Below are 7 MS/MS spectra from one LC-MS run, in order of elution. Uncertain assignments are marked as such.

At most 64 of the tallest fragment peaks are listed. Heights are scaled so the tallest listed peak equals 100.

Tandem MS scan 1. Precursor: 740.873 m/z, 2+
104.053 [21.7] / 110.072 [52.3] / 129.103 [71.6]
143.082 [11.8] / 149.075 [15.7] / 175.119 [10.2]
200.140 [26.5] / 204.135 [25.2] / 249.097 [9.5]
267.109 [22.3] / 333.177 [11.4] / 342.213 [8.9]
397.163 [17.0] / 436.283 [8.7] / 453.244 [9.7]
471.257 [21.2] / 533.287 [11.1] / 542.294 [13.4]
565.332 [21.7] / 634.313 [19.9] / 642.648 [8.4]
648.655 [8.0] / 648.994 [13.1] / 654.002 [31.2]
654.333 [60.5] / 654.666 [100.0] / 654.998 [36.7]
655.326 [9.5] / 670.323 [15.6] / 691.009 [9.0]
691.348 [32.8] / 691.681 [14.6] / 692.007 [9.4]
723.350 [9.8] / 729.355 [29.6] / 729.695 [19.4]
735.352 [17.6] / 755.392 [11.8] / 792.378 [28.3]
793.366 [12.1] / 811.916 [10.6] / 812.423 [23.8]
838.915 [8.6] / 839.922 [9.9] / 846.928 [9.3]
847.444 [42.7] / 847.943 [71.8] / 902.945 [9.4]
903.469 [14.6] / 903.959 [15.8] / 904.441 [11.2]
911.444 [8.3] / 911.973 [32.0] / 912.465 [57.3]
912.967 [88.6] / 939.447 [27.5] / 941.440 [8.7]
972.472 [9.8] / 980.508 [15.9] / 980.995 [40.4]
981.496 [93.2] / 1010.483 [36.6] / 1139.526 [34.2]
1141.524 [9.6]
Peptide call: AAAKEAFGSDSLEGK, 0.99
Matched intensity: 24%; From protein: Leucine dehydrogenase (DEACI_2530, A0A8S0WGR4)
Annotation: 129.10 (y1-H2O); 143.08 (b2); 204.14 (y2); 333.18 (y3); 342.21 (b4); 453.24 (b5-H2O); 471.26 (b5); 533.29 (y5); 542.29 (b6); 634.31 (y12++); 729.36 (b8-NH3); 735.35 (y7); 792.38 (y8); 939.45 (y9); 1010.48 (y10); 1139.53 (y11)

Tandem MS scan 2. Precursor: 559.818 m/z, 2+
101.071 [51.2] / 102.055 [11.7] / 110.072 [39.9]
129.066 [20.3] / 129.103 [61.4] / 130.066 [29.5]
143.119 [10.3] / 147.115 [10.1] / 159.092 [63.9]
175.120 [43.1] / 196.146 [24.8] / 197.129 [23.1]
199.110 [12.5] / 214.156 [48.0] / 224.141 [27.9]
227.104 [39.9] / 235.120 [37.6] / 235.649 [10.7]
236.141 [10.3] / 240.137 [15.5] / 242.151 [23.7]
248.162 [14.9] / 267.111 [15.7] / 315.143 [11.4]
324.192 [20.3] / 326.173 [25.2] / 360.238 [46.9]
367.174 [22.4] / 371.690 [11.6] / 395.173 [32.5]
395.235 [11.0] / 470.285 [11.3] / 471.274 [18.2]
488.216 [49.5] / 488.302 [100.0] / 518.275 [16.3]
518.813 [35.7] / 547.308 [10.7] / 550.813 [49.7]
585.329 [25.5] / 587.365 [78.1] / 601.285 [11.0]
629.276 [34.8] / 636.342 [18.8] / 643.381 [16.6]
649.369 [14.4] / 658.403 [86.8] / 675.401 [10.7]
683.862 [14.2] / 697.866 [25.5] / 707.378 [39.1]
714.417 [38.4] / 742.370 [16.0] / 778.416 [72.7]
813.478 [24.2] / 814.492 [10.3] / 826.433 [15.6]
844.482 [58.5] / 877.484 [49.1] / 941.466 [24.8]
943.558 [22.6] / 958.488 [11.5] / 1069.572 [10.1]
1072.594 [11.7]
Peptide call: QLVAAQM(ox)ITK, 0.99
Matched intensity: 30%; From protein: Control of competence regulator ComK, YlbF/YmcA (DEACI_0144, A0A8S0W1L7)
Annotation: 101.07 (a1); 129.10 (y1-H2O); 147.12 (y1); 214.16 (a2); 224.14 (b2-H2O); 242.15 (b2); 248.16 (y2); 324.19 (b3-NH3); 395.24 (b4-NH3); 550.81 (prec-H2O++); 636.34 (y5); 643.38 (y6-CH4SO); 707.38 (y6); 714.42 (y7-CH4SO); 778.42 (y7); 877.48 (y8)
Likely interfering peptide: GAEHPHLAQKPEVWAVQGKR, charge 4, m/z 560.31; its peaks: 129.07 (b2); 175.12 (y1); 360.24 (y3); 587.37 (y5); 658.40 (y6); 742.37 (b7); 844.48 (y7); 941.47 (b9); 1072.59 (y9)

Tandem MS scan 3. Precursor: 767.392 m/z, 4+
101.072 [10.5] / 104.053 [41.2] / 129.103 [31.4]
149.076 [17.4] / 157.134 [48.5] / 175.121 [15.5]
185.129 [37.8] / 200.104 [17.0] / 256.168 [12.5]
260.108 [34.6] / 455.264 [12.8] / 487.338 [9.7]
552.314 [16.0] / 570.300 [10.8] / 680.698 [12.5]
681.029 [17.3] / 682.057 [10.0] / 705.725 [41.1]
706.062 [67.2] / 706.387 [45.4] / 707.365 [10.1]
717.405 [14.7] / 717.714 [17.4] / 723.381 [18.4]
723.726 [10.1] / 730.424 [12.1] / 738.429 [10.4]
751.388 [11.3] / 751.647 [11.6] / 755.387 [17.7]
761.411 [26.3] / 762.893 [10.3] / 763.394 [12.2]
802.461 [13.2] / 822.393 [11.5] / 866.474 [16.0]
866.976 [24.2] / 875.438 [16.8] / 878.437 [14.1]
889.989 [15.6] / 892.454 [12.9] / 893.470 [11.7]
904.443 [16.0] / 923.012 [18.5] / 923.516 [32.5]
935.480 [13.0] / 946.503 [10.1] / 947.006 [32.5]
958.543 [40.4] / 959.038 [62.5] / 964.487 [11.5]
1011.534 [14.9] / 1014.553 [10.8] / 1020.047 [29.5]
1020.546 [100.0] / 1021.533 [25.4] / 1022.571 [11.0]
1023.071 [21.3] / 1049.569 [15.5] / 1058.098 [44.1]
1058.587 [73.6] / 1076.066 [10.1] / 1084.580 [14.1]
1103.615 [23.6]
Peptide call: AGADQERVLAQTASEAKQAEFTKDM(ox)NLK, 0.60
Annotation: 101.07 (a2); 104.05 (imm(M)); 129.10 (y1-H2O); 200.10 (b3); 570.30 (b11++); 751.39 (prec-CH4SO++++); 755.39 (b15-H2O++); 761.41 (y13-H2O++); 762.89 (prec-H2O++++); 875.44 (y23+++); 878.44 (y15++); 964.49 (y17++); 1011.53 (b10)
Likely interfering peptide: AIAQAIEQKDKPYLQDLAKR, charge 3, m/z 767.10; its peaks: 175.12 (y1); 185.13 (b2); 256.17 (b3); 455.26 (b5); 487.34 (y4); 730.42 (y6)

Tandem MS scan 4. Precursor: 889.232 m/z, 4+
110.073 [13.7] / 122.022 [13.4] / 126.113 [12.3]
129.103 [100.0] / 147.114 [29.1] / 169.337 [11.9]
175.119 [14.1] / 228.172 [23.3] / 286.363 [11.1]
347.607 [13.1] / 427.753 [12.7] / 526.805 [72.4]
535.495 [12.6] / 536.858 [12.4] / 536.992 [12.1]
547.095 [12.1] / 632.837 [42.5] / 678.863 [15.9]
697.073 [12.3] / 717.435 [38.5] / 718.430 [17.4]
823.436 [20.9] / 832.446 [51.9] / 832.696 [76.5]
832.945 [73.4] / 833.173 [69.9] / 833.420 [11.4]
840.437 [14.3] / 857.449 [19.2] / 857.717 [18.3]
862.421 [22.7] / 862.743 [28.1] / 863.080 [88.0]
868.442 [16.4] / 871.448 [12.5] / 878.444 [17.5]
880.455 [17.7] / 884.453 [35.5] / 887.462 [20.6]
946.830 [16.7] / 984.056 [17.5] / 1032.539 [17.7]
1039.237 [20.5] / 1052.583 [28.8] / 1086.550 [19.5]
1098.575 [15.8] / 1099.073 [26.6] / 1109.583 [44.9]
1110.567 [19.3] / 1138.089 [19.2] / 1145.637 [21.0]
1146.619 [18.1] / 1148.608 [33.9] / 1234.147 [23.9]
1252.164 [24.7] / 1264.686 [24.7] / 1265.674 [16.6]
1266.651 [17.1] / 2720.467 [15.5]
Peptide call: KVPDKTGYTVGIVTEGKTGLSSAPDPTHPFVVQK, 0.90
Matched intensity: 48%; From protein: Uncharacterized protein (DEACI_2483, A0A8S0WPB7)
Annotation: 110.07 (imm(H)); 129.10 (y1-H2O); 147.11 (y1); 228.17 (b2); 427.75 (y7++); 526.81 (y9++); 632.84 (y11++); 717.44 (y6); 823.44 (b16++); 832.45 (y32++++); 832.70 (y32++++ M+1); 832.95 (y32++++ M+2); 840.44 (y16++); 1052.58 (y9); 1098.58 (y21++); 1099.07 (y21++ M+1); 1109.58 (y32+++); 1145.64 (b23++); 1146.62 (b11); 1264.69 (y11)

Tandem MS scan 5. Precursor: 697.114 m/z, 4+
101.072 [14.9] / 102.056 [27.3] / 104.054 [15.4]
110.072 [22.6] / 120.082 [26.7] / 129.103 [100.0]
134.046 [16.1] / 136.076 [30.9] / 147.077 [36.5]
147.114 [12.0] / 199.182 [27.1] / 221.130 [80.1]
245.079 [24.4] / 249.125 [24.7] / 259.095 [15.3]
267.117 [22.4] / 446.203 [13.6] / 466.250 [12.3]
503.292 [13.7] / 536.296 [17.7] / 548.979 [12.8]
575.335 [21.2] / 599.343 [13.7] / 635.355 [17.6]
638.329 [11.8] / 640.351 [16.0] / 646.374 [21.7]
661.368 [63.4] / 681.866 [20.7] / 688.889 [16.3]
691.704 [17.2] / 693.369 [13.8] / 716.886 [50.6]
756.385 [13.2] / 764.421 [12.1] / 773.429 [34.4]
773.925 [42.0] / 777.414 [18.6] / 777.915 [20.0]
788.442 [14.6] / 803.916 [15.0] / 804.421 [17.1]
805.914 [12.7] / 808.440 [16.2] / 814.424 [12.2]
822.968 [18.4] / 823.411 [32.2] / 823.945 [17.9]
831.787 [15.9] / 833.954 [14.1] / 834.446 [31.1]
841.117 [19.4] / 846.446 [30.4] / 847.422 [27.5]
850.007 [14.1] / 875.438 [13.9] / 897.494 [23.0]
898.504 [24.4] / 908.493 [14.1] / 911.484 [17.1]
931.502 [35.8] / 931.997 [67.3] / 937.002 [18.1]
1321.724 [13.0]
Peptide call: TFAELEHDAKVIKENEPGMAGIVMR, 0.90
Matched intensity: 24%; From protein: Family 1 extracellular solute-binding protein (DEACI_1562, A0A8S0W7L6)
Annotation: 102.06 (imm(E)); 104.05 (imm(M)); 110.07 (imm(H)); 120.08 (imm(F)); 221.13 (a2); 249.13 (b2); 466.25 (y9++); 575.34 (y5); 646.37 (y6); 777.41 (y7); 834.45 (y8); 846.45 (y23+++); 931.50 (y9)

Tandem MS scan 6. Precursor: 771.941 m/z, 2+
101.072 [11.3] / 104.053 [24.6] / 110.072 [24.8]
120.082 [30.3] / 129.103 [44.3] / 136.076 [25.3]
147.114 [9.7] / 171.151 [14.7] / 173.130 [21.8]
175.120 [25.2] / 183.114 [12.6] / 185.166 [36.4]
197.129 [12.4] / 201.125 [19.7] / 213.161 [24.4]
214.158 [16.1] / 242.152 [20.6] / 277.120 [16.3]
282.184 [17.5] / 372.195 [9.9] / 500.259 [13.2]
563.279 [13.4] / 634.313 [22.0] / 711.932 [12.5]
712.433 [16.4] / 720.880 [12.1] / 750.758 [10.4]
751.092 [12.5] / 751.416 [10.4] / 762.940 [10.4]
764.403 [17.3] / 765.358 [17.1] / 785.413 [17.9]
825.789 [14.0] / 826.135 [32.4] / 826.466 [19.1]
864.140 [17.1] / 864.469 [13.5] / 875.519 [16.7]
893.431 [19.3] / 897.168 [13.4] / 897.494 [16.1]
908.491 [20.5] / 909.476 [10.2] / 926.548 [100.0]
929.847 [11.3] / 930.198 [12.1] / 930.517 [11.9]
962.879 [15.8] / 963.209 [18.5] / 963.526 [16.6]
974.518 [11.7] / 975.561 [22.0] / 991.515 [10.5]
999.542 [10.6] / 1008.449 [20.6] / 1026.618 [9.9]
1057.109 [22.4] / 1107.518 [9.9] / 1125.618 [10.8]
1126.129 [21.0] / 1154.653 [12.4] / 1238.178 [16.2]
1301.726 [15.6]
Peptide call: QLFEVPIQAVVGSR, 0.90
Matched intensity: 23%; From protein: Elongation factor 4 (lepA, A0A8S0XA00)
Annotation: 101.07 (a1); 120.08 (imm(F)); 175.12 (y1); 214.16 (a2); 242.15 (b2); 372.20 (b3-NH3); 500.26 (b4-H2O); 762.94 (prec-H2O++); 926.55 (y9); 1125.62 (b10); 1154.65 (y11); 1301.73 (y12)
Likely interfering peptide: IVVAYDKTGKPITTHDLEVDGAMAAWMR, charge 4, m/z 772.90; its peaks: 213.16 (b2); 563.28 (y4); 634.31 (y5); 765.36 (y6); 1008.45 (y9); 1107.52 (y10)

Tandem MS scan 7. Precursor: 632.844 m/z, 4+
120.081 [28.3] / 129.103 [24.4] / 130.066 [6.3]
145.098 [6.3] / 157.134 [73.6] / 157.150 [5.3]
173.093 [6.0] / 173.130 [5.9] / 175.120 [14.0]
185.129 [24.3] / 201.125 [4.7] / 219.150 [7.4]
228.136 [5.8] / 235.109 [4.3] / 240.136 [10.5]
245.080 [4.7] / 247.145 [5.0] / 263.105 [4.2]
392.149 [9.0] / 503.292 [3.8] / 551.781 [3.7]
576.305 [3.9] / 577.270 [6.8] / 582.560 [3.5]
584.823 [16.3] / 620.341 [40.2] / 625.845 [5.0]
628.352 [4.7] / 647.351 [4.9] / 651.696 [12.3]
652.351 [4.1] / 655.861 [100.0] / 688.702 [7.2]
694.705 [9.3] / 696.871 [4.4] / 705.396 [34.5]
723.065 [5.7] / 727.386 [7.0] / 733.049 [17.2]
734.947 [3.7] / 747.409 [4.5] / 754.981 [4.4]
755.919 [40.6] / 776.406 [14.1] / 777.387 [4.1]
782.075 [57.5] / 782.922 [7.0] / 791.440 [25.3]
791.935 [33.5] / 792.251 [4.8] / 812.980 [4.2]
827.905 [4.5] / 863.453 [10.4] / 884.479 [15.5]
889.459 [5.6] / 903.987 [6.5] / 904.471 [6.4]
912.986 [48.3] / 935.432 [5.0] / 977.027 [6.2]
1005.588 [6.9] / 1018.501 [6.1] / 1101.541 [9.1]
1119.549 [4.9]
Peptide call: ALFDEKGWATVAAFQTRNPLHR, 0.90
Matched intensity: 79%; From protein: Sulfate adenylyltransferase (sat, A0A8S0WL52)
Annotation: 120.08 (imm(F)); 145.10 (int AT-CO); 157.13 (a2); 173.09 (int AT); 173.13 (int TV-CO); 175.12 (y1); 185.13 (b2); 201.13 (int TV); 235.11 (int FD-CO); 245.08 (int DE); 263.11 (int FD); 392.15 (int FDE); 576.31 (y9-NH3++); 584.82 (y9++); 620.34 (y10++); 647.35 (y11-NH3++); 651.70 (y17+++); 655.86 (y11++); 694.71 (y18+++); 705.40 (y12++); 733.05 (y19+++); 747.41 (y13-NH3++); 755.92 (y13++); 782.08 (y20+++); 782.92 (y14-NH3++); 791.44 (y14++); 791.94 (y14++ M+1); 884.48 (y15++); 903.99 (y16-H2O++); 904.47 (y16-NH3++); 912.99 (y16++); 977.03 (y17++); 1018.50 (b9); 1101.54 (b10-H2O); 1119.55 (b10)

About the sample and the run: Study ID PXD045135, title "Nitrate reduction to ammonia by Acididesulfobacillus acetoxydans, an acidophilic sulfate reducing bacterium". Biological source: Acididesulfobacillus acetoxydans. Sample details: strain: DSM 29876; material: cells; medium: anoxic basal medium with glycerol and yeast extract; time: mid-exponential phase; treatment: sulfate as electron acceptor (20 mM sulfate). Enzyme used for proteolysis: trypsin. Which instrument and fragmentation? Orbitrap Exploris 480 and HCD.